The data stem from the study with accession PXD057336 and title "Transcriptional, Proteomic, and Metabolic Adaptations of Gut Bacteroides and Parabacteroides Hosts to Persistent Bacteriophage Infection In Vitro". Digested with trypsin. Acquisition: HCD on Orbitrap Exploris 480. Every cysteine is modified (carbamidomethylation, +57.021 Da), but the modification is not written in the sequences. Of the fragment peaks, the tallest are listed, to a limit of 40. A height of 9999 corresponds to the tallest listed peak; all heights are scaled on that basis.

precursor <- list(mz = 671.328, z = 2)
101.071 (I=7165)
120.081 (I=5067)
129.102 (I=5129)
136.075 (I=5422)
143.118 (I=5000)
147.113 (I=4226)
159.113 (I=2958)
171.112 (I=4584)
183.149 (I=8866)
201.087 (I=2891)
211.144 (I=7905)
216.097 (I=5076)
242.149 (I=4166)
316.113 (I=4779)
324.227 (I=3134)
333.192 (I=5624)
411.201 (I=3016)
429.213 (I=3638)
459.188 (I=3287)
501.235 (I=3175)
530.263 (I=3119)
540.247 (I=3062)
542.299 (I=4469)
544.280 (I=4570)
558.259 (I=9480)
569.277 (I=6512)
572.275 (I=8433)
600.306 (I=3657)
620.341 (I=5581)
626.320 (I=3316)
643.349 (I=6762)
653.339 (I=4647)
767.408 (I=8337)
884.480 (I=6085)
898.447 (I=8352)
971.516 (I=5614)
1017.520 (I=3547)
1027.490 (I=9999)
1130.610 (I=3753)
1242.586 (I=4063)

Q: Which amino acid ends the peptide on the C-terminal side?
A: That is lysine (K).

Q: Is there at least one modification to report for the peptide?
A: No.

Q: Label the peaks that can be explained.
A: immonium Q 101.071 | immonium F 120.081 | y1-H2O 129.102 | y1 147.113 | a2 159.113 | y2 333.192 | y9-H2O++ 569.277 | y5 620.341 | y6 767.408 | y7 898.447 | y8 1027.490 | y10 1242.586

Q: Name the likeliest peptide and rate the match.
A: VSQEMFSSIWK
Chance of being right: 99%

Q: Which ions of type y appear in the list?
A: y1, y2, y5, y6, y7, y8 and y10.

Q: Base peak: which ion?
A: At m/z 1027.490 the ion is y8, which denotes the last 8 residues (EMFSSIWK), charge 1+.

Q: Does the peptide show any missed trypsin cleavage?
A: None were missed.

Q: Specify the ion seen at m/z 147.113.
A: The peak at m/z 147.113 belongs to y1, i.e. the last residue (K), charge 1+.